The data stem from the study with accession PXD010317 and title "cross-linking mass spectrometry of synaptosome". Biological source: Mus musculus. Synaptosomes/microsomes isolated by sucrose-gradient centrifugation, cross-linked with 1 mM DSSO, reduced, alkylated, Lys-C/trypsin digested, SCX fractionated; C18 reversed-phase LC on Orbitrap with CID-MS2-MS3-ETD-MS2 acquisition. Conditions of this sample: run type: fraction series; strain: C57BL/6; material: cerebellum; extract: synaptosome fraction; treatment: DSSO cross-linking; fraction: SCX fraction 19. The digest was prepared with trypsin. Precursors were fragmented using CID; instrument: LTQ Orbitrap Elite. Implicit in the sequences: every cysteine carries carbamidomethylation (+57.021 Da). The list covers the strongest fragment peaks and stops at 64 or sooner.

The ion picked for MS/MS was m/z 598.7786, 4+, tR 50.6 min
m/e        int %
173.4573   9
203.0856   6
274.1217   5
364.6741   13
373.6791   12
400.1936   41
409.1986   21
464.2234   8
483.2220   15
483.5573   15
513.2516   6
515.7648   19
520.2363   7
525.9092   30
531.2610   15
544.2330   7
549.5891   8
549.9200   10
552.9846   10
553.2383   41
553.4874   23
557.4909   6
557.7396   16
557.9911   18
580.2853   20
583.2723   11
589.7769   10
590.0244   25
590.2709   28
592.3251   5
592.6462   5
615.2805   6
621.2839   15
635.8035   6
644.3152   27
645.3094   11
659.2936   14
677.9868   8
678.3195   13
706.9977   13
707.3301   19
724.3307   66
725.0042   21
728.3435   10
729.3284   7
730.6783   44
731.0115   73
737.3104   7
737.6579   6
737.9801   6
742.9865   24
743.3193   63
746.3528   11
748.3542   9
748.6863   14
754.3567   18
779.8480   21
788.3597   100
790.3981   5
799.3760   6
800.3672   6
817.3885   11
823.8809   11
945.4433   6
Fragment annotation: 203.0856 = b2+ | 274.1217 = b3+ | 483.2220 = y12+++ | 483.5573 = y12+++ isotope | 513.2516 = b6-H2O+ | 515.7648 = y9++ | 525.9092 = y13+++ | 531.2610 = b6+ | 549.5891 = y14+++ | 549.9200 = y14+++ isotope | 580.2853 = y10++ | 583.2723 = y15+++ | 621.2839 = y16+++ | 635.8035 = y11-NH3++ | 644.3152 = y11++ | 645.3094 = b7+ | 677.9868 = y18+++ | 678.3195 = y18+++ isotope | 706.9977 = y19+++ | 707.3301 = y19+++ isotope | 724.3307 = y12++ | 728.3435 = b8-H2O+ | 729.3284 = b8-NH3+ | 730.6783 = y20+++ | 731.0115 = y20+++ isotope | 746.3528 = b8+ | 754.3567 = y21+++ | 779.8480 = y13-NH3++ | 788.3597 = y13++ | 799.3760 = b9-H2O+ | 800.3672 = b9-NH3+ | 817.3885 = b9+ | 823.8809 = y14++ | 945.4433 = b10+
Call: MAASGLNTAQCQEGGHPQEHLR
Match probability: 99%
Molecular formula: C96H154N34O34S2
Precursor mass error: +1.9 ppm
Intensity explained: 58%
Bond coverage: 12 of 21
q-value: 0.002
Protein: Adenylate cyclase type 9 (Adcy9, P51830)
Residues: 1115-1136
Organism: Mus musculus
Observed mass: 2391.085 Da
Specificity: one end was not made by the enzyme
Stretches of unproven order: G5-L6, G14-R22